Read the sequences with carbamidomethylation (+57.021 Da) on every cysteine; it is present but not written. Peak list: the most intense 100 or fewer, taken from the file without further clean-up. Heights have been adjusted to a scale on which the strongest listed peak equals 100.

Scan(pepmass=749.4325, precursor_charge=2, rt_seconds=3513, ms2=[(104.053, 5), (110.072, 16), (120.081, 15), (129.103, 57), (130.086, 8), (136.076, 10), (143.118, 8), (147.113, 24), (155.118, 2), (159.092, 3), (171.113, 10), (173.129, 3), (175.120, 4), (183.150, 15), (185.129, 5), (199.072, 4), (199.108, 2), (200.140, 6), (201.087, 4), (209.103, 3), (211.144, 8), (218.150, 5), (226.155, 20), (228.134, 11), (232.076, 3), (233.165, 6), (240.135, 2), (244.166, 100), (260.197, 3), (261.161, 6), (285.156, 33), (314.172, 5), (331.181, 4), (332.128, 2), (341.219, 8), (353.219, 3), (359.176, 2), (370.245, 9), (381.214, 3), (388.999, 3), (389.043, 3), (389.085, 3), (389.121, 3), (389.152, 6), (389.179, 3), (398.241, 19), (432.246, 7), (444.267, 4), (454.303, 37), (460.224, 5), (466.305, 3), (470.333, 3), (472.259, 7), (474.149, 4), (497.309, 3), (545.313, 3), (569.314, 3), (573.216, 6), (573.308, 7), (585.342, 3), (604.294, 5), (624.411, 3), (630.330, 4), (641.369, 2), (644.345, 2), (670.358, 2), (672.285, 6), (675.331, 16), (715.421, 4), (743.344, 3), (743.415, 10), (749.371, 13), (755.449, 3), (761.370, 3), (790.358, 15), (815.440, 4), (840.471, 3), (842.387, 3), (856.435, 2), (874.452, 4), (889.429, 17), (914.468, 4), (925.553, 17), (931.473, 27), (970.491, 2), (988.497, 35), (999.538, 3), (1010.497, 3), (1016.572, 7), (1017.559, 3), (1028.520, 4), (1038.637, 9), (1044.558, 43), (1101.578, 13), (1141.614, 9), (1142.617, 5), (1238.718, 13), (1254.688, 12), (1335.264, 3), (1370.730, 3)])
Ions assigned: 104.053 -> imm(M) | 129.103 -> y1-H2O | 130.086 -> y1-NH3 | 147.113 -> y1 | 226.155 -> y2-H2O | 244.166 -> y2 | 314.172 -> internal-AEI | 331.181 -> b3 | 332.128 -> internal-MAE | 359.176 -> internal-GIMG | 454.303 -> y4 | 460.224 -> b4 | 545.313 -> a5 | 573.308 -> b5 | 624.411 -> y6 | 630.330 -> b6 | 715.421 -> a7 | 743.415 -> b7 | 755.449 -> y7 | 856.435 -> b8-H2O | 874.452 -> b8 | 925.553 -> y9 | 931.473 -> b9 | 1038.637 -> y10 | 1044.558 -> b10 | 1141.614 -> b11 | 1142.617 -> b11+i | 1238.718 -> y12 | 1254.688 -> b12
Leading candidate: KMAEIGIMGIPIPK
Assignment confidence: near certain, 99%
Competing matches: none close
Mods: none; Calculated mass: 1496.8459 Da; Error: +3.0 ppm; Bond coverage: 12 of 13; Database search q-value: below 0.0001; Source protein: Cyclohex-1-ene-1-carbonyl-CoA dehydrogenase (bcd, A0A0B7GY05); Location: 44-57; Precursor neutral mass: 1496.850 Da

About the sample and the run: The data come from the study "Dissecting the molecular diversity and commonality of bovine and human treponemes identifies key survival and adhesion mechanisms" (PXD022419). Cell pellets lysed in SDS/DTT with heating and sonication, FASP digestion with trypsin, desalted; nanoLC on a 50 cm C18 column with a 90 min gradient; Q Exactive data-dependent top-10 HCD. Cleavage enzyme: trypsin. Acquisition was done on Q Exactive.